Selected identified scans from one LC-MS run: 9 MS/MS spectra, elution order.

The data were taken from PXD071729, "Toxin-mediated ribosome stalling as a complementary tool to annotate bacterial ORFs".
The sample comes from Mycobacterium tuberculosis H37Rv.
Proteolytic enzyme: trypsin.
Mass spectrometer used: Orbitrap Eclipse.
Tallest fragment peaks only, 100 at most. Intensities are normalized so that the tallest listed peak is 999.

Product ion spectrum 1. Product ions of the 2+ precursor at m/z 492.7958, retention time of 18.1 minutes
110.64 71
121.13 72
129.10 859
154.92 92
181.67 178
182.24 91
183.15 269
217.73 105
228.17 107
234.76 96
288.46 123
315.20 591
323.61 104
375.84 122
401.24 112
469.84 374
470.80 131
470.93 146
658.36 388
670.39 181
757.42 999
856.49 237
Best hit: KVVSQGAPAK [90%]
Matched intensity: 62%
Order taken from the database: S4-A7, P8-K10
Fragment assignments:
129.10,y1-H2O
228.17,b2
315.20,y3
658.36,y7
670.39,b7
757.42,y8
856.49,y9

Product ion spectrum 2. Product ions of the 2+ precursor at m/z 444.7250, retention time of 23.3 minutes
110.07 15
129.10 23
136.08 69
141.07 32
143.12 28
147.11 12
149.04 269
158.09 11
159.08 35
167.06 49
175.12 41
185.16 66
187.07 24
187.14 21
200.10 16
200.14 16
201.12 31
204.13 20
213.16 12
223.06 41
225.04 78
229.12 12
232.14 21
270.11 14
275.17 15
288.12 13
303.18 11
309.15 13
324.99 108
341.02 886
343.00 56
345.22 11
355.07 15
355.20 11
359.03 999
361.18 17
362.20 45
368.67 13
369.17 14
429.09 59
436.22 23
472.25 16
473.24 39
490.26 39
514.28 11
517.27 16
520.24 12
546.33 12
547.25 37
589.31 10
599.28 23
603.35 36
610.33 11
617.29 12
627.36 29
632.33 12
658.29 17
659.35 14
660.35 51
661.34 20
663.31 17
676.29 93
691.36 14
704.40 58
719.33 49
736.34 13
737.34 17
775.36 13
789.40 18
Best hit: LVEGEEGR [90%]
Matched intensity: 8%
Order taken from the database: G4-E5
Fragment assignments:
158.09,y1-NH3
175.12,y1
185.16,a2
213.16,b2
232.14,y2
361.18,y3
547.25,y5
658.29,y6-H2O
676.29,y6
775.36,y7

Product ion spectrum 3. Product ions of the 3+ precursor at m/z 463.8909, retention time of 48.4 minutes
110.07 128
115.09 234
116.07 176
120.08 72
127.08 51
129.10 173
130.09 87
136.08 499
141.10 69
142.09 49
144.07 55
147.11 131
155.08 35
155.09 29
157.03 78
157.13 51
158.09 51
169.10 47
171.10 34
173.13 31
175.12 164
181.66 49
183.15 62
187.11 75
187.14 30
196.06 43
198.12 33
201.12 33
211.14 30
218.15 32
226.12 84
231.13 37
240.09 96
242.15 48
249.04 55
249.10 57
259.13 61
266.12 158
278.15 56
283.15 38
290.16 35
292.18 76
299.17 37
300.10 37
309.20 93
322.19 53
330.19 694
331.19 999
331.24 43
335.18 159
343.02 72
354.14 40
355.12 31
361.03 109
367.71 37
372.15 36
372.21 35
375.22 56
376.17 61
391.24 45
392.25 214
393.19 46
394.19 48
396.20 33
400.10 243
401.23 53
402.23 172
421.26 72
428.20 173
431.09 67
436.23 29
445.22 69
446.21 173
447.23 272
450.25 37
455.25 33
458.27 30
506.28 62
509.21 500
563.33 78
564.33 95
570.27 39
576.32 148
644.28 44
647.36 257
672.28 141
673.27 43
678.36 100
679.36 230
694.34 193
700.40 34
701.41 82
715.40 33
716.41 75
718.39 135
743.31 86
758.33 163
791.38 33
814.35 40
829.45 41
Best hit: HQQDYAALQGMK [99%]
Matched intensity: 31%
Order taken from the database: H1-Q2, L8-Q9
Fragment assignments:
110.07,immonium H
129.10,y1-H2O
130.09,y1-NH3
136.08,immonium Y
147.11,y1
249.10,b2-NH3
266.12,b2
278.15,y2
299.17,int. LQG
335.18,y3
372.15,b6^2+
376.17,b3-H2O
394.19,b3
445.22,y4-H2O
446.21,y4-NH3
509.21,b4
576.32,y5
644.28,a5
647.36,y6
672.28,b5
718.39,y7
743.31,b6
814.35,b7

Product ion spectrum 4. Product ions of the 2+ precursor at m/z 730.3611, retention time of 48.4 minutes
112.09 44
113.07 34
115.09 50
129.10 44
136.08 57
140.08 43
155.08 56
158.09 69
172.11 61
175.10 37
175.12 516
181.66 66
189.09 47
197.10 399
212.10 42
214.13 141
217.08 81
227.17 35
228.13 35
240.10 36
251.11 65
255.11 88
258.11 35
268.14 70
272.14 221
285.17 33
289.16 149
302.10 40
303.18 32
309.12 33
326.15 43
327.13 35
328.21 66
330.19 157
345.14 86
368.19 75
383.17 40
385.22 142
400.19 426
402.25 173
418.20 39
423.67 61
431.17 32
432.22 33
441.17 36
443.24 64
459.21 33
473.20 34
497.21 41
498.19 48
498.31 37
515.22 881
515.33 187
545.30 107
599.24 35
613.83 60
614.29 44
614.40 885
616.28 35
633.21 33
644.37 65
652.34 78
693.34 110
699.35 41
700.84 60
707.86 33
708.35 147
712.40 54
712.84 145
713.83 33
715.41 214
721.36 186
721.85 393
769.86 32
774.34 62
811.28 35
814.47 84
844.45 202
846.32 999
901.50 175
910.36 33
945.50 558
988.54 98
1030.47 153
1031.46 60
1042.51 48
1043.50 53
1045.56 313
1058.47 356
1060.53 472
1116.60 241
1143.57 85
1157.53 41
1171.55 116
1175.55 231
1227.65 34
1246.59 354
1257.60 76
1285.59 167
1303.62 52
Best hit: GRADDTDDVILNR [99%]
Matched intensity: 71%
Order taken from the database: G1-R2
Fragment assignments:
112.09,immonium R-NH3
158.09,y1-NH3
175.12,y1
197.10,b2-NH3
214.13,b2
227.17,int. IL
228.13,int. LN
268.14,b3-NH3
272.14,y2-NH3
285.17,b3
289.16,y2
302.10,int. ADD
383.17,b4-NH3
385.22,y3-NH3
400.19,b4
402.25,y3
423.67,b8^2+
431.17,int. TDDV
473.20,b9^2+
497.21,b5-H2O
498.19,b5-NH3
498.31,y4-NH3
515.22,b5
515.33,y4
599.24,b6-NH3
614.40,y5
693.34,y12-NH3^2+
712.40,y6-NH3
721.36,p-H2O^2+
721.85,p-NH3^2+
844.45,y7
846.32,b8
945.50,y8
1030.47,a10
1042.51,y9-H2O
1043.50,y9-NH3
1058.47,b10
1060.53,y9
1143.57,a11
1157.53,y10-H2O
1171.55,b11
1175.55,y10
1246.59,y11
1257.60,a12
1285.59,b12
Looks chimeric with: SEQAGSSVAVIQER (2+), giving b2 217.08, b3 345.14, y4 545.30, y5 644.37, y6 715.41, y7 814.47, y8 901.50, y9 988.54, y10 1045.56, y11 1116.60

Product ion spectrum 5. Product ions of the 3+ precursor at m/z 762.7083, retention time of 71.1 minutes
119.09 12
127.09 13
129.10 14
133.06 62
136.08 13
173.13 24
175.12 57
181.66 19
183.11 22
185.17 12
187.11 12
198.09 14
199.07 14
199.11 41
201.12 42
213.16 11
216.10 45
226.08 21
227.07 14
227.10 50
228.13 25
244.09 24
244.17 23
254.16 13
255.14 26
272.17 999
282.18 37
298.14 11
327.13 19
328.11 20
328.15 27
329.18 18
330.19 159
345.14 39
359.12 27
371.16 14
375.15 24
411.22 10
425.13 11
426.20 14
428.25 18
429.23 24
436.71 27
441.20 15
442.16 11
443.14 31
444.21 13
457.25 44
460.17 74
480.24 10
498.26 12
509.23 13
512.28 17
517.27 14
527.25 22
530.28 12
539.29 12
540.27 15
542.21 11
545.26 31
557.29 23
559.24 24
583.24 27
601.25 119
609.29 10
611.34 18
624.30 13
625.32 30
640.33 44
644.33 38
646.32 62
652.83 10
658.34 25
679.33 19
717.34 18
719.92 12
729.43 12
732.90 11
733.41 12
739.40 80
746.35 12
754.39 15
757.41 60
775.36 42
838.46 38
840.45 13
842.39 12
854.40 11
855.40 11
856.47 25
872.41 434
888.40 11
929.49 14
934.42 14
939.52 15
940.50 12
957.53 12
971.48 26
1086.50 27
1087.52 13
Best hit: VTVQSELVTNEDVPETSADPR [98%]
Matched intensity: 73%
Order taken from the database: V1-T2, V3-Q4, S5-E6, N10-E11, S17-D19
Fragment assignments:
173.13,a2
175.12,y1
183.11,b2-H2O
185.17,int. LV-CO
198.09,int. QS-H2O
199.11,int. PE-CO
201.12,b2
213.16,int. LV
216.10,int. QS
226.08,int. NE-H2O
227.10,int. PE
228.13,int. VQ
244.09,int. NE
254.16,y2-H2O
255.14,y2-NH3
272.17,y2
282.18,b3-H2O
327.13,int. QSE-H2O
328.15,int. PET
329.18,int. TVQ
345.14,int. QSE
359.12,int. NED
371.16,int. SADP
375.15,int. TSAD
411.22,b4-NH3
428.25,b4
429.23,int. SELV
436.71,y8^2+
441.20,int. EDVP
460.17,int. TNED
545.26,y5
601.25,int. PETSAD
644.33,b6
646.32,y6
739.40,b7-H2O
757.41,b7
775.36,y7
838.46,b8-H2O
854.40,y8-H2O
855.40,y8-H2O M+1
856.47,b8
872.41,y8
939.52,b9-H2O
940.50,b9-NH3
957.53,b9
971.48,y9
1086.50,y10

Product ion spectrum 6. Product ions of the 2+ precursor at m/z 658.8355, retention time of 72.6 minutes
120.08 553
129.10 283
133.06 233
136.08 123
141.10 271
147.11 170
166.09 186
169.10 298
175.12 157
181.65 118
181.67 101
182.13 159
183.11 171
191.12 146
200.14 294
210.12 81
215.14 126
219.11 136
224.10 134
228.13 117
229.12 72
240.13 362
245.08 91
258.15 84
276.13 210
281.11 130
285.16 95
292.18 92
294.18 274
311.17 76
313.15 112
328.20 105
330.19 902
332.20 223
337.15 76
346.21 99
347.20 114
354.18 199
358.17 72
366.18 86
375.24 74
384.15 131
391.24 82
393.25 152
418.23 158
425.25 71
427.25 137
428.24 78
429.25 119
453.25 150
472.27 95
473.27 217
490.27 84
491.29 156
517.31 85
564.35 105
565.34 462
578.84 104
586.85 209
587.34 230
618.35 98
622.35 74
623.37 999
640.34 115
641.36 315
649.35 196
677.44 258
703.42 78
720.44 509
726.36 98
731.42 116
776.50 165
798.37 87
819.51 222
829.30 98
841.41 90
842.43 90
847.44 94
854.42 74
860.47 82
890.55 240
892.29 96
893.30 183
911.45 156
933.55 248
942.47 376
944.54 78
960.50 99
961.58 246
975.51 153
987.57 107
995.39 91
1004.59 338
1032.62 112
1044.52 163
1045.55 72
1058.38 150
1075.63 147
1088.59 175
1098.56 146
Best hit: FAGVTGQYFAGAK [90%]
Matched intensity: 16%
Order taken from the database: F1-A2, G6-F9, A10-A12
Fragment assignments:
120.08,immonium F
129.10,y1-H2O
136.08,immonium Y
147.11,y1
191.12,a2
200.14,y2-H2O
219.11,b2
258.15,y3-NH3
276.13,b3
328.20,y4-H2O
346.21,y4
841.41,y8
942.47,y9
1098.56,y11

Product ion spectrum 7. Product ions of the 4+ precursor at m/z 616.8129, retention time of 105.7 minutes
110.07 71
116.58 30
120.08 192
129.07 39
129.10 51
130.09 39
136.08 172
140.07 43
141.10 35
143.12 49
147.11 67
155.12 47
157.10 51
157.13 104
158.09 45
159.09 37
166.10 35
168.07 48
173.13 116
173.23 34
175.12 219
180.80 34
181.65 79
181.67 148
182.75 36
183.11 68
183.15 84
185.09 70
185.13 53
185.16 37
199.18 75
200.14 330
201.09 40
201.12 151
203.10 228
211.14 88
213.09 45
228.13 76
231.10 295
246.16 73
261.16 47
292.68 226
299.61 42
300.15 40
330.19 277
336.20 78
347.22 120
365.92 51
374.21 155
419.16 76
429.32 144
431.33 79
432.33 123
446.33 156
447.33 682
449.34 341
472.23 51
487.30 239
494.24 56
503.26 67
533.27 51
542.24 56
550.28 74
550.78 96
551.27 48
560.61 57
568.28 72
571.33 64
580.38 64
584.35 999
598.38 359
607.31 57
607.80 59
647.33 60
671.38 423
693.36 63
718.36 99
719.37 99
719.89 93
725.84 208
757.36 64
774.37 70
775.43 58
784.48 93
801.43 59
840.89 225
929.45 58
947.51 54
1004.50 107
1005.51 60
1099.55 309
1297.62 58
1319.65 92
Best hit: TEMGYPLHGHELSLDISPLQAR [90%]
Matched intensity: 34%
Order taken from the database: T1-E2, M3-G4, Y5-D15
Fragment assignments:
110.07,immonium H
136.08,immonium Y
158.09,y1-NH3
175.12,y1
203.10,a2
213.09,b2-H2O
231.10,b2
246.16,y2
292.68,y5^2+
336.20,y6^2+
374.21,y3
419.16,b4
487.30,y4
584.35,y5
671.38,y6
774.37,b14-H2O^2+
784.48,y7
840.89,b15^2+

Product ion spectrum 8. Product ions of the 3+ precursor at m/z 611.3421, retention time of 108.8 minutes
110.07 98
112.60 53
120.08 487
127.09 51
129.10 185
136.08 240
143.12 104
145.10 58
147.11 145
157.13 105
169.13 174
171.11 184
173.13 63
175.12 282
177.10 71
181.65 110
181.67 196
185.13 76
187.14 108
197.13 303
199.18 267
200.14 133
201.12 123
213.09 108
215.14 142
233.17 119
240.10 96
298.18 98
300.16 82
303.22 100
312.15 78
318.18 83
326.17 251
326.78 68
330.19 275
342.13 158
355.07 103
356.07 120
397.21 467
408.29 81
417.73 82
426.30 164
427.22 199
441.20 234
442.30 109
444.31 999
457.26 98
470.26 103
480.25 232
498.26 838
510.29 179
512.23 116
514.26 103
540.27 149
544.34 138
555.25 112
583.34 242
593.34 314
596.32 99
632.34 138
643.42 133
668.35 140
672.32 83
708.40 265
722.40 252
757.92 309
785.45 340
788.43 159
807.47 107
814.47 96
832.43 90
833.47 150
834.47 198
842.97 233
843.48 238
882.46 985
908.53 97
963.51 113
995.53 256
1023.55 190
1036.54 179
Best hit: FGLAGERLDMVVGGAVLK [90%]
Matched intensity: 17%
Order taken from the database: G5-D9, M10-V11, G13-L17
Fragment assignments:
120.08,immonium F
129.10,y1-H2O
147.11,y1
177.10,a2
318.18,b3
480.25,b9^2+
544.34,y6
643.42,y7
722.40,y14^2+
757.92,y15^2+
814.47,y16^2+
834.47,y17-NH3^2+
842.97,y17^2+

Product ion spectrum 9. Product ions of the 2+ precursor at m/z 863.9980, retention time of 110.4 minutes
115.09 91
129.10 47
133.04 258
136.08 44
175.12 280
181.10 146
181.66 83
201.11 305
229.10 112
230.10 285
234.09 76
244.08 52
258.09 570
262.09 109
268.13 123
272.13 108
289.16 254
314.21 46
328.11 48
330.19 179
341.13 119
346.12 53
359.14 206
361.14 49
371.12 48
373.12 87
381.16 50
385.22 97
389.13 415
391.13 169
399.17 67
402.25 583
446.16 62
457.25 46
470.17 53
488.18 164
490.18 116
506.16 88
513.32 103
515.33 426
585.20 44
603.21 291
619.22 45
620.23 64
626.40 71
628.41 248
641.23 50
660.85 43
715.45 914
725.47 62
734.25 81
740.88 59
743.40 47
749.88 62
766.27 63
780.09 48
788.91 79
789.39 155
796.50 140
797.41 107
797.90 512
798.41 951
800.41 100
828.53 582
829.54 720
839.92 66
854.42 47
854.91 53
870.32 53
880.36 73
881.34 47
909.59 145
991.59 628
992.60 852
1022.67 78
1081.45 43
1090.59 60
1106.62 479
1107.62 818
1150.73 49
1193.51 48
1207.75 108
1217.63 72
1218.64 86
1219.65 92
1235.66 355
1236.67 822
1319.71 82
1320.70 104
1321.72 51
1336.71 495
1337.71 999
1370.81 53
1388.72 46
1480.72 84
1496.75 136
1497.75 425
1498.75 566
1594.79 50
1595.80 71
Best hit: AGVEYGQLLAVLPLQR [90%]
Matched intensity: 6%
Order taken from the database: A1-E4, P13-Q15
Fragment assignments:
136.08,immonium Y
175.12,y1
513.32,y4
626.40,y5
725.47,y6
796.50,y7
909.59,y8
1022.67,y9
1150.73,y10
1207.75,y11
1370.81,y12
Looks chimeric with: MPC[Carbamidomethyl]TEDYLSLILNR (2+), giving b2 229.10, y2 289.16, b3 389.13, y3 402.25, b4 490.18, y4 515.33, y5 628.41, y6 715.45, b6 734.25, y7 828.53, y8 991.59, y9 1106.62, y10 1235.66, y11 1336.71